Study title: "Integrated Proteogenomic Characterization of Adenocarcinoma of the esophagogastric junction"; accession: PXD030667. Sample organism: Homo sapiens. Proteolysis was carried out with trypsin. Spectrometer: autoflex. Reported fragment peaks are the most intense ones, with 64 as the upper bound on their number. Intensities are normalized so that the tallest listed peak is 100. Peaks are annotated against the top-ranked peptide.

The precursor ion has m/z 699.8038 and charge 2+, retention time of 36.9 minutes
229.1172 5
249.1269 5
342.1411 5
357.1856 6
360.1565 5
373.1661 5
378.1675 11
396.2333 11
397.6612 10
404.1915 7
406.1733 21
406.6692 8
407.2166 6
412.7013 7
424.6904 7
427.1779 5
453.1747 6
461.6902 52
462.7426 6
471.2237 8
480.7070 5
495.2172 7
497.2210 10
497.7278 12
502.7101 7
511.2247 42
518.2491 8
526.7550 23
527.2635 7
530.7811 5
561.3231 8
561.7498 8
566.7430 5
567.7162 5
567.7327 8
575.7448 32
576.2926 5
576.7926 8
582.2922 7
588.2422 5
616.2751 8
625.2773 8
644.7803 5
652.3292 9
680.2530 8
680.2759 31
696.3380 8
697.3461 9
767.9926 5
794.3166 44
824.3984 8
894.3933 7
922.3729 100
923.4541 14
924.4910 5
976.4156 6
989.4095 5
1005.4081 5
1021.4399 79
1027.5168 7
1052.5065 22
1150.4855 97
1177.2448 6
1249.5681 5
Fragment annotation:
| m/z | ion |
|---|---|
| 249.13 | y2 |
| 378.17 | y3 |
| 680.28 | b6 |
| 794.32 | b7 |
| 397.66 | b7++ |
| 922.37 | b8 |
| 461.69 | b8++ |
| 1021.44 | b9 |
| 511.22 | b9++ |
| 1150.49 | b10 |
| 575.74 | b10++ |
| 625.28 | b11++ |
| 360.16 | y3-H2O |
| 396.23 | b4-H3PO4 |
| 582.29 | b6-H3PO4 |
| 696.34 | b7-H3PO4 |
| 824.40 | b8-H3PO4 |
| 412.70 | b8-H3PO4++ |
| 453.17 | b8-NH3++ |
| 502.71 | b9-NH3++ |
| 1052.51 | b10-H3PO4 |
| 526.76 | b10-H3PO4++ |
| 566.74 | b10-H2O++ |
| 576.29 | b11-H3PO4++ |
| 616.28 | b11-H2O++ |
| 229.12 | internal VE |
Proposed peptide: RGS(ph)IGENQVEVM (prob. 0.99)
Modifications: phosphorylation on S3 | Elemental formula: C53H92N17O23PS | Theoretical neutral mass: 1397.6010 Da | Precursor error: -5.7 ppm | Share of listed intensity explained: 70% | Bonds covered: 6 of 11 | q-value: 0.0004 | Protein: Caldesmon (CALD1, Q05682) | Position in protein: 200-211 | Order not fixed by the main ion series: R1-E6